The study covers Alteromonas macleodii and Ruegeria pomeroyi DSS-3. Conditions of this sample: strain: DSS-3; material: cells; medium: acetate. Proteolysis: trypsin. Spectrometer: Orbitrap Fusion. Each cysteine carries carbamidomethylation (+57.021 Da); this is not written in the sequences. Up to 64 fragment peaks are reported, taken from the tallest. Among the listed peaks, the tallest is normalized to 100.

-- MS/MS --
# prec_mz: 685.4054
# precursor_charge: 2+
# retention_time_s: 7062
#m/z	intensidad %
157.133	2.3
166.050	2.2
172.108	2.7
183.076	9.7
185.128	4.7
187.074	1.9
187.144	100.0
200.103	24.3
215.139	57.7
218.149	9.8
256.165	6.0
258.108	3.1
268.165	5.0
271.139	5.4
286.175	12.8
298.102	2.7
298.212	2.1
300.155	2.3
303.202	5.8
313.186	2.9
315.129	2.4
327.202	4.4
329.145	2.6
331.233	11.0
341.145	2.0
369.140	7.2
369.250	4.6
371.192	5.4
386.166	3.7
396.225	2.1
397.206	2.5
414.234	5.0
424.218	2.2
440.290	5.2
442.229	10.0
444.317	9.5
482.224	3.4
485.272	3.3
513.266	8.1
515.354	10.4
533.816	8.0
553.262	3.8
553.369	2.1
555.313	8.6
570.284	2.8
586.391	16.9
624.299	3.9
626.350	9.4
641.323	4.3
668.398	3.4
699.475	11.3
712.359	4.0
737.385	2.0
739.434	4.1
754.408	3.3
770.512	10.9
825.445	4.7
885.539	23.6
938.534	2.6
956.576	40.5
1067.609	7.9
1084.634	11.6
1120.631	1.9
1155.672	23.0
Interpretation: TLAQADALAALLAK
Confidence in the match: secure
Other contenders: none close
PTMs: none
Molecular formula: C61H108N16O19
Explained intensity: 79%
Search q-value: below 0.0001
Protein's organism: Ruegeria pomeroyi
Measured neutral mass: 1368.796 Da
Assignments:
int. LA-CO	157.133
int. AQ-CO	172.108
int. LA	185.128
a2	187.144
int. AQ	200.103
b2	215.139
y2	218.149
int. ALA	256.165
int. ADA	258.108
b3-H2O	268.165
int. AQA	271.139
b3	286.175
int. ALL	298.212
int. DAL	300.155
int. LAQ	313.186
int. QAD	315.129
int. ALAA	327.202
y3	331.233
int. LAAL	369.250
int. ADAL	371.192
int. AQAD	386.166
b4-H2O	396.225
b4-NH3	397.206
b4	414.234
y4	444.317
b5	485.272
y5	515.354
y11-H2O 2+	533.816
y6	586.391
y7	699.475
y8	770.512
y9	885.539
y10	956.576
y11-NH3	1067.609
y11	1084.634
y12	1155.672